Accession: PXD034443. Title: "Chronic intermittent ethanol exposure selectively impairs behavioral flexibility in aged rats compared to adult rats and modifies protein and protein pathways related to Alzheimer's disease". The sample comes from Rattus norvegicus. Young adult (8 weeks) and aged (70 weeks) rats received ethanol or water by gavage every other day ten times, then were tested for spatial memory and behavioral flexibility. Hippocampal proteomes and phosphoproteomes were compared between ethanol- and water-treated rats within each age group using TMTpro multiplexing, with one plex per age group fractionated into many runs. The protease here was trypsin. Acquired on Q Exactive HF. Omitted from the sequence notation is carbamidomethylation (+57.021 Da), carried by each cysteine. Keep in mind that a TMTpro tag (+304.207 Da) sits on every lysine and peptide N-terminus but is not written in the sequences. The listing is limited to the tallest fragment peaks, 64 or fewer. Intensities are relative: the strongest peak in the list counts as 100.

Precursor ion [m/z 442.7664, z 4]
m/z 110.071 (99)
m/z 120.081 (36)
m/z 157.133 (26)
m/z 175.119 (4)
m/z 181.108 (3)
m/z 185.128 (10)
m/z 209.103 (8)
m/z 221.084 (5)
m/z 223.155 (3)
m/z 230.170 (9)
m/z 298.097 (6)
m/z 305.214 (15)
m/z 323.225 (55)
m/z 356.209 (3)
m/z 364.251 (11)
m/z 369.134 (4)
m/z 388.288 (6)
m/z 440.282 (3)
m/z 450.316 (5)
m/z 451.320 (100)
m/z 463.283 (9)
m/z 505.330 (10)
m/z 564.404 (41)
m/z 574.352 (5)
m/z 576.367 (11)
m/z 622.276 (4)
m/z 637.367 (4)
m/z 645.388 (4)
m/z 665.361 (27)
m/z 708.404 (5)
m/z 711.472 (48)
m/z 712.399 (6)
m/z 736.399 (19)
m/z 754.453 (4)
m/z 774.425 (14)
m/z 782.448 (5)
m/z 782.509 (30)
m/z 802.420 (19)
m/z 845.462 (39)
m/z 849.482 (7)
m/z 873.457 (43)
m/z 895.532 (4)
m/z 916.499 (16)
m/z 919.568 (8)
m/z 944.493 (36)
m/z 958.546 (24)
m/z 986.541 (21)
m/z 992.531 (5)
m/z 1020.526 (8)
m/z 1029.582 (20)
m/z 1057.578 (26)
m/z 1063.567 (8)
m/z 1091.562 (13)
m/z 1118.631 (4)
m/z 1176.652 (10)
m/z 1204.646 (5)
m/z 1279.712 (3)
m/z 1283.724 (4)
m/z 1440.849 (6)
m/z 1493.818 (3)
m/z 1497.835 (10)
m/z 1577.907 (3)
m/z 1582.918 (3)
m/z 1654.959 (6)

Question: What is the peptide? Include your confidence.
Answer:
- IASLCHAFIK (98%)

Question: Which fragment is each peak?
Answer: 451.32 [y1] | 110.07 [immonium H] | 711.47 [y3] | 564.40 [y2] | 120.08 [immonium F] | 782.51 [y4] | 1057.58 [b7] | 958.55 [a6] | 986.54 [b6] | 1029.58 [a7] | 305.21 [cleaved tag] | 576.37 [b3] | 1176.65 [a8] | 209.10 [HA internal] | 919.57 [y5] | 849.48 [b5] | 298.10 [CH internal] | 1204.65 [b8] | 369.13 [CHA internal] | 181.11 [HA-CO internal] | 1279.71 [y8]

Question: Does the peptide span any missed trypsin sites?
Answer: Missed cleavages: none.

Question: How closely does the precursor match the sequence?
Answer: The calculated m/z is 442.7663, so the error is +0.1 ppm.

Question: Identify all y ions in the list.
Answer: y1, y2, y3, y4, y5 and y8.

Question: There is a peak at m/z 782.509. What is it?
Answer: Ion y4 is the peak at m/z 782.509: the last 4 residues (AFIK), charge 1+.